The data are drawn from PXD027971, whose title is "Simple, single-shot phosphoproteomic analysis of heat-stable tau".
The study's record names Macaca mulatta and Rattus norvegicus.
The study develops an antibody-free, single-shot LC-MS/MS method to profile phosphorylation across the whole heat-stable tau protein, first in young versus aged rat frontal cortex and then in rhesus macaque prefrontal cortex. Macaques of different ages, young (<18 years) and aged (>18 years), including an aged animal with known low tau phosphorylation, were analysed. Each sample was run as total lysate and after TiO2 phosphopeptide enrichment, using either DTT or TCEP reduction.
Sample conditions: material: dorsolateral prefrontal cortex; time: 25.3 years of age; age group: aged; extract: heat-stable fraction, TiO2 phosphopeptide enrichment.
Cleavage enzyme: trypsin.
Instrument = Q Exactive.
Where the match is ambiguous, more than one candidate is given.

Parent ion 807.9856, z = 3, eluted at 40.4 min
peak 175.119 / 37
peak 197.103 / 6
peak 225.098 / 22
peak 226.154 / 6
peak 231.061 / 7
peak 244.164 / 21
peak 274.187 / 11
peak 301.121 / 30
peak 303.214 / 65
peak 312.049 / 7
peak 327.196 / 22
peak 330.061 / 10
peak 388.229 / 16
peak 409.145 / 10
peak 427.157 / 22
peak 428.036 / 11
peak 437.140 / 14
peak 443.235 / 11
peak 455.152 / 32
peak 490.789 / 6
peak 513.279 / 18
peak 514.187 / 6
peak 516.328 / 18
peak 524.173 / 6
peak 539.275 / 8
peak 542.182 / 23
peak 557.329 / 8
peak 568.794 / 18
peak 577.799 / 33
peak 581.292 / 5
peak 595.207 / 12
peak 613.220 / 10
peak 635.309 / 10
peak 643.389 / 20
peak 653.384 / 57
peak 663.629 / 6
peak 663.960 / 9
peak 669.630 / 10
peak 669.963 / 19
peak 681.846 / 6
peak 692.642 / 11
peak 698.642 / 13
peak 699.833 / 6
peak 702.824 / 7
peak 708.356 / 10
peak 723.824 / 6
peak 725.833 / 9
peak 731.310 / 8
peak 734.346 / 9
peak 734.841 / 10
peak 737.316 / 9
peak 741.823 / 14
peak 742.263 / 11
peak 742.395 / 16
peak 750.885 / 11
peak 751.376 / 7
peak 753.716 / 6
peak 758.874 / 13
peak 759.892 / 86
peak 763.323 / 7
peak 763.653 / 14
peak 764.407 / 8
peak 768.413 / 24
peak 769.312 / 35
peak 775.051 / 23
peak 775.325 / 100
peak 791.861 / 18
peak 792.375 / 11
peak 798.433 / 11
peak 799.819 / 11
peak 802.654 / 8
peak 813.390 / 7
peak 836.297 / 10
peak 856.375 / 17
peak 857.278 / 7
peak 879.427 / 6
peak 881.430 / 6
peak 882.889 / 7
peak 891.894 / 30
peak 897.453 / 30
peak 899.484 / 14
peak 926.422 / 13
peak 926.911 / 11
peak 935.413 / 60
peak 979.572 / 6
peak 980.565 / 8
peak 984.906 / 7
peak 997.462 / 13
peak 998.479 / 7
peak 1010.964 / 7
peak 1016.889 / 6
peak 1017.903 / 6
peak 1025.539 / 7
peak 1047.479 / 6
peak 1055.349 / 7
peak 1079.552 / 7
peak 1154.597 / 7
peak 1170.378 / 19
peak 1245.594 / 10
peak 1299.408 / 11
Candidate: DDSHSAEDS(+79.97)EDEKEDHKNVR - 0.99
Elemental formula: C91H141N30O46P | Calculated monoisotopic mass: 2420.9354 Da | Error: -0.2 ppm | Share of listed intensity explained: 49% | Cleavages seen: 16 of 19 | Residues the ladder does not order: S3-H4, D8-S9
Peak labels:
ion	m/z
y1	175.12
y2	274.19
y3	388.23
y4	516.33
y5	653.38
y5^2	327.20
y6	768.41
y7	897.45
y8	1025.54
y8^2	513.28
y9	1154.60
y9^2	577.80
y10^2	635.31
y11^2	699.83
b2	231.06
b4	455.15
b5	542.18
b6	613.22
b7	742.26
y9-H2O^2	568.79
y12-H3PO4^2	734.35
y13-H3PO4^2	791.86
y14-H3PO4^2	856.38
y15-H3PO4^2	891.89
y16-H3PO4^2	935.41
b4-H2O	437.14
b5-H2O	524.17
b6-H2O	595.21
b10-H3PO4	1055.35
b11-H3PO4	1170.38
b15-H3PO4^2	836.30
a4	427.16
a5	514.19
precursor-H3PO4^3	775.33
internal SH-CO	197.10
internal SH	225.10
y12-H3PO4^2 isotope	734.84